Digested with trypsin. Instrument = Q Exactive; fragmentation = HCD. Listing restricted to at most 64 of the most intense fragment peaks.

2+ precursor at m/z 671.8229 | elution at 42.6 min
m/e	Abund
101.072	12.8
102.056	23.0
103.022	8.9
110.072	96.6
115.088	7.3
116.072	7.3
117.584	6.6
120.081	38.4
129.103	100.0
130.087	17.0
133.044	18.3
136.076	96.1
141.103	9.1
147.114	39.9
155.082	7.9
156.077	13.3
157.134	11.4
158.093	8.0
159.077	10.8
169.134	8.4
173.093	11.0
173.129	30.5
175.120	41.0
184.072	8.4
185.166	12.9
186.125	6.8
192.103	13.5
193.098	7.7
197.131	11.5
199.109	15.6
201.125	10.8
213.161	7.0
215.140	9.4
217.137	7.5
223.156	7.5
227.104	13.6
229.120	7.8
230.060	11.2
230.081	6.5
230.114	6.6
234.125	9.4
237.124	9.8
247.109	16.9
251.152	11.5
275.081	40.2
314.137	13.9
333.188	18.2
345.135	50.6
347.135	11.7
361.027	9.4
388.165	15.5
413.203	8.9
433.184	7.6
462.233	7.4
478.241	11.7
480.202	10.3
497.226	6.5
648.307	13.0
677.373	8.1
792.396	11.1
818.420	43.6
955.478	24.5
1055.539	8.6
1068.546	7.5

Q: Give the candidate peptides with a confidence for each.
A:
* C[+57.0215]NLHGIWEGTR (firm)

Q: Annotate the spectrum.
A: immonium E 102.056 | immonium H 110.072 | a_1 133.044 | y_1-NH3 158.093 | y_1 175.120 | b_2 275.081 | y_3 333.188 | b_3 388.165 | y_4 462.233 | y_8++ 478.241 | y_5 648.307 | y_7 818.420 | y_8 955.478 | y_9 1068.546

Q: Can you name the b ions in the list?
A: b2 and b3.

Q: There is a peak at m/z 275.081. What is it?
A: Peak m/z 275.081 -> b_2: the first 2 residues (CN), charge 1+.